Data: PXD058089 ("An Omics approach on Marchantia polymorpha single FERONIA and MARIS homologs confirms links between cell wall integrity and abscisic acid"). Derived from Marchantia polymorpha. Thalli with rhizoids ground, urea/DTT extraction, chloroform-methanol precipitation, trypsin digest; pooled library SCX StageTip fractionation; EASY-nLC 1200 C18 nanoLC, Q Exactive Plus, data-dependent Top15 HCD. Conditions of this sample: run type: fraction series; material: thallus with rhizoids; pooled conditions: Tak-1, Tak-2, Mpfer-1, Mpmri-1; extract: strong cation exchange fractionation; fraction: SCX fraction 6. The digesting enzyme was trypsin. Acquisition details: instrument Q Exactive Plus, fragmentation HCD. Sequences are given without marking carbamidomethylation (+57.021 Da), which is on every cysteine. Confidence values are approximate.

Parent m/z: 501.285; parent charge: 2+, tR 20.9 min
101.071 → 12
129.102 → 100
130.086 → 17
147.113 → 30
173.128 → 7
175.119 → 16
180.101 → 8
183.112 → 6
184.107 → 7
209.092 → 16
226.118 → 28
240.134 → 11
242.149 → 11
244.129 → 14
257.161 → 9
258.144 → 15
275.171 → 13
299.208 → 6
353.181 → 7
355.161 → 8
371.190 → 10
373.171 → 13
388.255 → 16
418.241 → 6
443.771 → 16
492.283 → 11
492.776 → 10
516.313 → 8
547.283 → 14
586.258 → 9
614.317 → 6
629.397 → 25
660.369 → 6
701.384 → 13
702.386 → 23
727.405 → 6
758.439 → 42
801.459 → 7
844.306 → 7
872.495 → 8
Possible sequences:
1. DKELQIQK [99%]
Chemical formula: C43H76N12O15; Theoretical neutral mass: 1000.5553 Da; Share of listed intensity explained: 69%; Cleavages seen: 7 of 7; Protein's organism: Marchantia polymorpha; Neutral mass: 1000.555 Da; Order not fixed by the main ion series: none
Fragment assignments:
- imm Q, 101.071
- y1-H2O, 129.102
- y1-NH3, 130.086
- y1, 147.113
- b2-H2O, 226.118
- internal LQ, 242.149
- b2, 244.129
- y2-H2O, 257.161
- y2-NH3, 258.144
- y2, 275.171
- internal ELQ-H2O, 353.181
- b3-H2O, 355.161
- internal ELQ, 371.190
- b3, 373.171
- y3, 388.255
- y7(2+), 443.771
- p-H2O(2+), 492.283
- y4, 516.313
- b5, 614.317
- y5, 629.397
- y6, 758.439